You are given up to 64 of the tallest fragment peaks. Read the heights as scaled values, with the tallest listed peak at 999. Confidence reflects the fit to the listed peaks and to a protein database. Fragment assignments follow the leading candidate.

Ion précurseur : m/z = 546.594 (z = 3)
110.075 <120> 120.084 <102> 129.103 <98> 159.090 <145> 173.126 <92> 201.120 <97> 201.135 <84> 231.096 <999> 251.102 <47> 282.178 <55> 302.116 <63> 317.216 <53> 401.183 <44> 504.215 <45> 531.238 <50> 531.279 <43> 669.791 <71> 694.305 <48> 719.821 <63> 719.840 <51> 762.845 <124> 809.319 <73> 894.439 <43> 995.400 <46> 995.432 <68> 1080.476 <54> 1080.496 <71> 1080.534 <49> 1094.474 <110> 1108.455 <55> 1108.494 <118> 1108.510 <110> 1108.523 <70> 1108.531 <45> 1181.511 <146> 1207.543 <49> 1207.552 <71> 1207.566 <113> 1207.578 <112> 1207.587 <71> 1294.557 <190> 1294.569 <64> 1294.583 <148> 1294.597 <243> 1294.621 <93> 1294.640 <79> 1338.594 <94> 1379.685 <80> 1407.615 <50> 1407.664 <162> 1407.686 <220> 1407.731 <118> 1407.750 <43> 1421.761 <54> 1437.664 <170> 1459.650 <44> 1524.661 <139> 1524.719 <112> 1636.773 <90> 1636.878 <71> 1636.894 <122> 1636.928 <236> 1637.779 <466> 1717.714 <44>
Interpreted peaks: {"231.096": "y2 +PD", "1338.594": "y11", "669.791": "y11(2+)", "1437.664": "y12 +V", "1524.661": "y13 +S", "762.845": "y13(2+)", "201.120": "b2 +LS", "1294.597": "b11", "1407.686": "b12 +I", "282.178": "b3-H2O", "173.126": "a2", "1379.685": "a12", "1637.779": "p", "401.183": "int VWD", "159.090": "imm(W)"}
Proposed peptides:
#1 LSVWDYAHQHGIPD - 90%
Modified residues: none; Chemical formula: C75H104N20O22; Source protein: Cathepsin Z (CTSZ, Q9UBR2); Protein positions: 138-151; Organism: Homo sapiens; Observed mass: 1636.760 Da; Residues the ladder does not order: W4-G11, P13-D14

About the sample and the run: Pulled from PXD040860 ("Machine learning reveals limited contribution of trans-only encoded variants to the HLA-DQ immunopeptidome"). Sample from Homo sapiens. Sample details: run type: fraction series; strain: IHW09072; material: HLA-homozygous B lymphoblastoid cells; medium: RPMI with 15% fetal bovine serum and sodium pyruvate; extract: HLA-DQ-bound peptides (SPVL3 antibody affinity eluate); fraction: RP-HPLC fraction 24. Enzyme field: none; sample not digested. These spectra were measured on TripleTOF 5600.